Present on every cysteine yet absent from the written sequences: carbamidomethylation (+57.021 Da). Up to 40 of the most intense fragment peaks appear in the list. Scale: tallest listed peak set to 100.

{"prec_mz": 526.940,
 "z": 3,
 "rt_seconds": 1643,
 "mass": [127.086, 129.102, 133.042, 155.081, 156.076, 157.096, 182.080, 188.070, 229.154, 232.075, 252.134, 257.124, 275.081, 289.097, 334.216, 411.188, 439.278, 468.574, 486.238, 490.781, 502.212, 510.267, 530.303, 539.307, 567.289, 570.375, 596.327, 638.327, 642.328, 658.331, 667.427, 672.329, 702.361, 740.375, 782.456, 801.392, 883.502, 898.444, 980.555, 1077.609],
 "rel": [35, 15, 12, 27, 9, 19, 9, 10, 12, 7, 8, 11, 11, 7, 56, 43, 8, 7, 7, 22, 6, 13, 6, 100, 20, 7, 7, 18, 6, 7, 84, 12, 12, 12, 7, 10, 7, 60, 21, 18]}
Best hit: VGACNPPTDPGRKPL (very high)
Modifications: only the fixed ones | Elemental formula: C67H111N21O21S | Calculated monoisotopic mass: 1577.7984 Da | Explained intensity: 72% | Backbone bonds with an ion: 10 of 14 | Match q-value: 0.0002 | Protein: Cytoplasmic dynein 1 heavy chain 1 (DYNC1H1, Q14204) | Protein positions: 2709-2723 | Organism: Homo sapiens
Identified fragments: 127.086 (internal PG-CO); 129.102 (a2); 133.042 (imm. C(cam)); 155.081 (internal PG); 157.096 (b2); 229.154 (y2); 232.075 (internal AC); 275.081 (internal CN); 289.097 (internal GAC); 334.216 (y6++); 411.188 (internal PPTD); 439.278 (internal PGRK); 490.781 (y9++); 502.212 (b5); 530.303 (y10-H2O++); 539.307 (y10++); 570.375 (y5); 596.327 (y11++); 667.427 (y6); 740.375 (y14++); 782.456 (y7); 883.502 (y8); 980.555 (y9); 1077.609 (y10)

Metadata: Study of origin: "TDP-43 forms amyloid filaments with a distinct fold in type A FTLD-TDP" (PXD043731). Taxonomy: Homo sapiens. The study determines cryo-EM structures of assembled TDP-43 filaments from prefrontal cortex of individuals with type A FTLD-TDP. Mass spectrometry of the sarkosyl-insoluble, pronase-treated filament fraction was used to identify post-translational modifications of assembled TDP-43. The two runs are STAGE-tip fractions of chymotryptic digests; there is no control group. Enzymatic digestion was performed using chymotrypsin. Instrument: Orbitrap Eclipse (fragmentation by HCD).